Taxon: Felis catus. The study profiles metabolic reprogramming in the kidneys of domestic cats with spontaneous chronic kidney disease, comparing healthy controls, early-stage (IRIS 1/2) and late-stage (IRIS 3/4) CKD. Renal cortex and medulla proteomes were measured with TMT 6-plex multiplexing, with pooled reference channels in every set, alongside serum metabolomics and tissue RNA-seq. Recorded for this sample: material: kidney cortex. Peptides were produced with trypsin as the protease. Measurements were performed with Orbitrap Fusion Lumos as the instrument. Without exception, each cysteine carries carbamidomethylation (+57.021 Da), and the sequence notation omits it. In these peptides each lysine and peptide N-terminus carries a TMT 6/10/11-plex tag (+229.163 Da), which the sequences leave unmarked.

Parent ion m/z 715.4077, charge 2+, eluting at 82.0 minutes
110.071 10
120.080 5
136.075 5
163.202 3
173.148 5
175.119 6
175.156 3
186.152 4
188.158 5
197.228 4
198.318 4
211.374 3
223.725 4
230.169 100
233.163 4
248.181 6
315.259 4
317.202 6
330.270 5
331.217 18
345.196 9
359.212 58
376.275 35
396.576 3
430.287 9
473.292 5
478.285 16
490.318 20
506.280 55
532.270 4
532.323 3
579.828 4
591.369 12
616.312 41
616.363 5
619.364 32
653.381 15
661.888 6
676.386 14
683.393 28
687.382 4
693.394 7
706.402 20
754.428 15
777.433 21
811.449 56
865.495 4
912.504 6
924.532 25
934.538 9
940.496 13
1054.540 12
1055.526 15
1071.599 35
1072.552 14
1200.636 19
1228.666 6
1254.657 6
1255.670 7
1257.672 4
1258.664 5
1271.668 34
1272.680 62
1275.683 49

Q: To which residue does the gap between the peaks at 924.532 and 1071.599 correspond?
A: gap=147.067; residue=phenylalanine (F); residue mass=147.068

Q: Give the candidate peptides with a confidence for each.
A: EFLGTYNK - 99%

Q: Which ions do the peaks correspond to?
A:
120.080 imm F
136.075 imm Y
230.169 tag ion
331.217 a1
359.212 b1
376.275 y1
473.292 y2-17
478.285 a2
490.318 y2
506.280 b2
591.369 a3
619.364 b3
653.381 y3
676.386 b4
706.402 prec-18^2
754.428 y4
777.433 b5
811.449 y5
912.504 a6
924.532 y6
940.496 b6
1054.540 b7
1071.599 y7

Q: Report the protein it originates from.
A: Tim10-like domain-containing protein (A0ABI7XZQ9), residues 82 to 89; number of other genes with the same peptide: 1.

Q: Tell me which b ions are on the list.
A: b1, b2, b3, b4, b5, b6 and b7.

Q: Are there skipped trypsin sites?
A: None present.